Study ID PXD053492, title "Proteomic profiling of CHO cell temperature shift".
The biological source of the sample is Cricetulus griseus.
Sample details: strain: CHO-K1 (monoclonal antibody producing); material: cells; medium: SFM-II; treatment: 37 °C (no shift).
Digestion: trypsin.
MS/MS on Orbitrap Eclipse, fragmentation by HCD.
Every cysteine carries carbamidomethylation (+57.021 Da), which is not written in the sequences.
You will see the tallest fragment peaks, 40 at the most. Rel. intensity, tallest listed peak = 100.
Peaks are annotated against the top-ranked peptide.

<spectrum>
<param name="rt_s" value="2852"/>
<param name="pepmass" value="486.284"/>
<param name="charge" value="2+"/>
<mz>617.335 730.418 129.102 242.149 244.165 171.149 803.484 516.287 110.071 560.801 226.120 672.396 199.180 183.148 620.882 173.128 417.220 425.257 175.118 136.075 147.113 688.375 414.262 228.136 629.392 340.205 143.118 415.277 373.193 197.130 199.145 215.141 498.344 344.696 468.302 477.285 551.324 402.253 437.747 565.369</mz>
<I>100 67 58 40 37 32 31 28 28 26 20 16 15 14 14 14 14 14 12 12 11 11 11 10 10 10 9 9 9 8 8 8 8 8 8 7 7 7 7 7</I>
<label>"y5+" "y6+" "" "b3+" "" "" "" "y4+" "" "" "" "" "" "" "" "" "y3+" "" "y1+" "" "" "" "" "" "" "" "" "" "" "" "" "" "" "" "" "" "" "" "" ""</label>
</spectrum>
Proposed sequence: AGILTVNQR, secure
Explained intensity: 34% | Backbone bonds with an ion: 5 of 8 | Measured neutral mass: 970.553 Da